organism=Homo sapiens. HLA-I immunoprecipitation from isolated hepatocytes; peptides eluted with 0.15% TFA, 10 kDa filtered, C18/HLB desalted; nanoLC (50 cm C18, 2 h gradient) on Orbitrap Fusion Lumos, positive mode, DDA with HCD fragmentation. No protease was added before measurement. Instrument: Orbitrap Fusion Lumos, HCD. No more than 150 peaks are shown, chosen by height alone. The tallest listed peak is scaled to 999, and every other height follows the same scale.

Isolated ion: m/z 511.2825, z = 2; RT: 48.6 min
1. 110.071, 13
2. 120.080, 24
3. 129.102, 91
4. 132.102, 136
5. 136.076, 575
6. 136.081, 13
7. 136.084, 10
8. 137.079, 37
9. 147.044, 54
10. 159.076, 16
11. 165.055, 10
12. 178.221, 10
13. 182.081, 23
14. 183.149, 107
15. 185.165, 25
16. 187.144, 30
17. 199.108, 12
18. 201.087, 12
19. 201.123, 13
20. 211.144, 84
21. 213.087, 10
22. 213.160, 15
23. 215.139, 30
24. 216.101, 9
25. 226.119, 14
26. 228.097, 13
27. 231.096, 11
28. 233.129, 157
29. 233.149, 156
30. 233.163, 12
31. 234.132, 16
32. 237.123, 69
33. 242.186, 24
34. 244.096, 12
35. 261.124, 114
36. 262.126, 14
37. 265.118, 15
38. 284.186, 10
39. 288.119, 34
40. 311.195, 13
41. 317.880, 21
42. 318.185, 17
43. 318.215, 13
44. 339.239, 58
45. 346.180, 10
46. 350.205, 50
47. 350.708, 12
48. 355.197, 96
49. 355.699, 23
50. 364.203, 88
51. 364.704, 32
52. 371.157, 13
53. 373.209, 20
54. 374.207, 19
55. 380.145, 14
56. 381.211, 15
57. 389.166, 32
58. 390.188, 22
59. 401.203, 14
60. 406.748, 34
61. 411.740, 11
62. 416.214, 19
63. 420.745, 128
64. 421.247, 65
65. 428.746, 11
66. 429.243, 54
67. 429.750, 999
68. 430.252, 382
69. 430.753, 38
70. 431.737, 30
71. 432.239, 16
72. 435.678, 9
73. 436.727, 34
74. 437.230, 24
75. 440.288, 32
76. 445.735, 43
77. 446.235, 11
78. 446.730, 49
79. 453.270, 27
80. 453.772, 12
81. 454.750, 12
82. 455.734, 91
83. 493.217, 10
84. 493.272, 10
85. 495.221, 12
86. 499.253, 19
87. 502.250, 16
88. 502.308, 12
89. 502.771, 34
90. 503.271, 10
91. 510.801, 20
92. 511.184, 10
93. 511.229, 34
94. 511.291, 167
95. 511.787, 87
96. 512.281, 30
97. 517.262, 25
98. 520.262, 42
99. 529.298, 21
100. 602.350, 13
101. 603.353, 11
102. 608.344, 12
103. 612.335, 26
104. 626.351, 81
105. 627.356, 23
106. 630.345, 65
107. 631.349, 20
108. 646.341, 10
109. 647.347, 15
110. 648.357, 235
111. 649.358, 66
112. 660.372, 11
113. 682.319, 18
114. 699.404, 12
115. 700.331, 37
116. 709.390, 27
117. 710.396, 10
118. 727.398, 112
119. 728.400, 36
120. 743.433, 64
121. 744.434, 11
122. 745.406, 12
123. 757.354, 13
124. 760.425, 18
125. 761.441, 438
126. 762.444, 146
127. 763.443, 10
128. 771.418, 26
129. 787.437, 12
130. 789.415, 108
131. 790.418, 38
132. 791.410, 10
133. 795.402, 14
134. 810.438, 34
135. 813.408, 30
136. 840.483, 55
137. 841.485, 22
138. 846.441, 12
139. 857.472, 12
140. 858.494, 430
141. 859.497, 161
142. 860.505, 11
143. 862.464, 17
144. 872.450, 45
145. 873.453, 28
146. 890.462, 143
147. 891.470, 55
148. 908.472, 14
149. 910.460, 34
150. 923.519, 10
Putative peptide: YPLKTGETI (prob. 0.99)
Theoretical neutral mass: 1020.5492 Da; Error: +1.3 ppm; Protein: Phospholipid phosphatase 3 (PLPP3, O14495); Location: 75-83; Species: Homo sapiens; Observed mass: 1020.550 Da
Fragment annotation: 429.750 is y8 2+ | 136.076 is imm Y | 761.441 is y7 | 858.494 is y8 | 430.252 is y8 2+ isotope | 648.357 is y6 | 859.497 is y8 isotope | 233.129 is a2 | 233.149 is y2 | 762.444 is y7 isotope | 890.462 is b8 | 132.102 is y1 | 420.745 is y8-H2O 2+ | 261.124 is b2 | 789.415 is b7 | 183.149 is int. PL-CO | 211.144 is int. PL | 626.351 is int. PLKTGE | 649.358 is y6 isotope | 421.247 is y8-H2O 2+ isotope | 630.345 is y6-H2O | 743.433 is y7-H2O | 339.239 is int. PLK | 891.470 is b8 isotope | 840.483 is y8-H2O | 872.450 is b8-H2O | 445.735 is b8 2+ | 520.262 is y5 | 790.418 is b7 isotope | 430.753 is y8 2+ 2nd isotope | 137.079 is imm Y isotope | 288.119 is int. TGE | 436.727 is b8-H2O 2+ | 502.771 is prec-NH3 2+ | 440.288 is int. PLKT | 389.166 is int. TGET | 215.139 is y2-H2O | 873.453 is b8-H2O isotope | 437.230 is b8-H2O 2+ isotope | 242.186 is int. LK | 627.356 is int. PLKTGE isotope | 841.485 is y8-H2O isotope | 631.349 is y6-H2O isotope | 416.214 is int. KTGE | 374.207 is b3 | 862.464 is a8 | 234.132 is a2 isotope | 502.250 is y5-H2O | 159.076 is int. TG | 401.203 is y4-H2O | 262.126 is b2 isotope | 502.308 is b4 | 860.505 is y8 2nd isotope | 660.372 is b6 | 744.434 is y7-H2O isotope | 231.096 is int. ET | 446.235 is b8 2+ isotope | 763.443 is y7 2nd isotope | 213.087 is int. ET-H2O | 503.271 is prec-NH3 2+ isotope